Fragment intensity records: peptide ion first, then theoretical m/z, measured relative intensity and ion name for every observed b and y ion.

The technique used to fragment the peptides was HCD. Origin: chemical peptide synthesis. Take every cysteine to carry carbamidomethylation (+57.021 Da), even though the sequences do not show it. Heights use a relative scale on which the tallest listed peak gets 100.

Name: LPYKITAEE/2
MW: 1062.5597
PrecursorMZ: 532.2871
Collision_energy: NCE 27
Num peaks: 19
148.060 23 y1
211.144 7 b2
277.103 3 y2
348.140 2 y3
374.207 1 b3
394.239 1 b7++
427.219 1 y7++
449.188 1 y4
458.761 6 b8++
475.745 100 y8++
502.302 3 b4
562.272 1 y5
615.386 2 b5
690.367 6 y6
716.434 3 b6
787.471 6 b7
853.430 23 y7
916.514 14 b8
950.483 23 y8

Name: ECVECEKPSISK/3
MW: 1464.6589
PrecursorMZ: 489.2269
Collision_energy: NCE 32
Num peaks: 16
147.113 31 y1
234.145 31 y2
266.160 8 y5++
290.081 22 b2
330.208 5 y6++
347.229 4 y3
389.149 10 b3
434.261 7 y4
474.745 63 y8++
531.314 44 y5
539.266 100 y9++
588.800 99 y10++
659.409 17 y6
668.815 15 y11++
788.451 15 y7
948.482 19 y8

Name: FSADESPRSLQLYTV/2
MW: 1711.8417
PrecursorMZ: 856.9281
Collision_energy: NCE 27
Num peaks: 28
118.086 4 y1
219.134 100 y2
235.108 19 b2
306.145 2 b3
382.197 28 y3
421.172 18 b4
495.281 5 y4
545.762 4 b10++
550.214 10 b5
609.791 99 b11++
623.340 5 y5
637.246 9 b6
666.333 90 b12++
704.359 3 y12++
747.865 30 b13++
798.389 42 b14++
890.400 5 b8
977.432 5 b9
979.557 2 y8
1076.610 31 y9
1090.516 22 b10
1163.642 21 y10
1218.575 59 b11
1292.684 11 y11
1331.659 83 b12
1407.711 7 y12
1478.749 6 y13
1494.722 48 b13

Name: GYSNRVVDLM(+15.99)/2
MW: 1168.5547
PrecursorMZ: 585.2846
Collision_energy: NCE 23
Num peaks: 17
166.053 100 y1
221.092 5 b2
279.137 25 y2
394.164 20 y3
446.220 5 b8++
475.242 5 y8++
493.233 5 y4
502.762 6 b9++
578.268 4 b5
592.301 3 y5
677.337 10 b6
748.402 2 y6
776.405 47 b7
862.445 4 y7
891.432 34 b8
949.477 19 y8
1004.516 75 b9

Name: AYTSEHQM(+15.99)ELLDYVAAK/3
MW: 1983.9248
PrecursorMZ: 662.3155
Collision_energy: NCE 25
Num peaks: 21
147.113 1 y1
218.150 1 y2
235.108 16 b2
289.187 3 y3
336.155 5 b3
388.255 1 y4
390.219 1 y7++
547.216 4 b9++
551.319 4 y5
603.758 4 b10++
648.829 1 y11++
666.346 13 y6
717.358 4 y12++
779.430 16 y7
781.880 4 y13++
825.396 16 y14++
875.919 100 y15++
892.514 5 y8
957.451 7 y16++
1021.556 3 y9
1093.426 4 b9

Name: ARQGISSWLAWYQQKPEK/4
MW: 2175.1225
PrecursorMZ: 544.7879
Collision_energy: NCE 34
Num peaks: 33
147.113 26 y1
207.116 7 b4++
228.146 9 b2
276.155 7 y2
307.174 5 b6++
356.204 7 b3
373.208 68 y3
413.226 59 b4
443.730 5 b8++
460.745 38 y7++
501.303 21 y4
526.310 51 b5
535.791 5 b10++
553.785 68 y8++
589.304 100 y9++
613.342 40 b6
629.362 22 y5
645.846 62 y10++
700.374 71 b7
702.369 11 y17+++
710.362 6 b12++
738.885 12 y11++
757.420 37 y6
774.391 5 b13++
782.401 7 y12++
825.917 9 y13++
886.453 42 b8
902.468 2 b15++
920.484 71 y7
999.537 2 b9
1106.563 24 y8
1177.600 21 y9
1290.684 4 y10

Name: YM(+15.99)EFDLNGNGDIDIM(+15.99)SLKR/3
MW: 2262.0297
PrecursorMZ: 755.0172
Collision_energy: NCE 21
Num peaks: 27
175.119 2 y1
311.106 39 b2
382.228 4 y6++
439.742 2 y7++
440.149 18 b3
496.284 4 y8++
503.330 1 y4
553.797 1 y9++
582.308 2 y10++
587.217 8 b4
639.330 2 y11++
650.365 2 y5
667.840 18 y12++
702.244 8 b5
724.862 31 y13++
763.449 2 y6
781.404 25 y14++
815.328 6 b6
838.917 37 y15++
878.476 4 y7
912.451 39 y16++
929.371 3 b7
976.973 100 y17++
991.560 2 y8
1050.490 5 y18++
1163.609 2 y10
1272.484 1 b11

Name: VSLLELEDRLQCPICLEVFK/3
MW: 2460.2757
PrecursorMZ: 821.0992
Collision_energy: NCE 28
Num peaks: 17
147.113 9 y1
187.108 24 b2
294.181 14 y2
300.192 26 b3
503.276 13 y8++
583.291 10 y9++
728.877 12 b12++
781.913 22 y12++
839.426 20 y13++
903.948 41 y14++
960.490 74 y15++
1005.544 33 y8
1025.011 100 y16++
1081.553 55 y17++
1138.095 30 y18++
1165.574 14 y9
1181.611 16 y19++

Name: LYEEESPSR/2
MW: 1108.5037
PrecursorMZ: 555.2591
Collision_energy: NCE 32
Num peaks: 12
175.119 5 y1
262.151 1 y2
277.155 27 b2
359.204 14 y3
406.197 5 b3
446.236 25 y4
498.717 3 y8++
535.240 1 b4
575.278 24 y5
704.321 40 y6
833.364 100 y7
996.427 23 y8

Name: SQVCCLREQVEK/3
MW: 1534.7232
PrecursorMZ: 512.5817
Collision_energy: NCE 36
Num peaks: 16
147.113 59 y1
216.098 100 b2
276.155 40 y2
315.166 4 b3
375.224 11 y3
394.717 3 y6++
451.259 5 y7++
503.282 3 y4
531.274 18 y8++
611.289 80 y9++
632.325 5 y5
660.824 65 y10++
788.426 12 y6
901.510 12 y7
1061.541 32 y8
1221.571 11 y9

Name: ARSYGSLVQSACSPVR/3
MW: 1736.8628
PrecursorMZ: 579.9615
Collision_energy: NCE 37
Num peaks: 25
158.092 2 b3++
175.119 15 y1
186.124 2 y3++
268.135 3 b5++
274.187 1 y2
309.655 3 y5++
311.651 2 b6++
368.193 2 b7++
371.240 18 y3
417.727 1 b8++
458.272 26 y4
478.241 2 b4
535.262 5 b5
618.303 45 y5
622.294 48 b6
689.340 31 y6
735.378 100 b7
755.870 1 y14++
776.372 76 y7
834.447 32 b8
904.431 52 y8
962.505 5 b9
1003.499 4 y9
1049.537 2 b10
1120.575 1 b11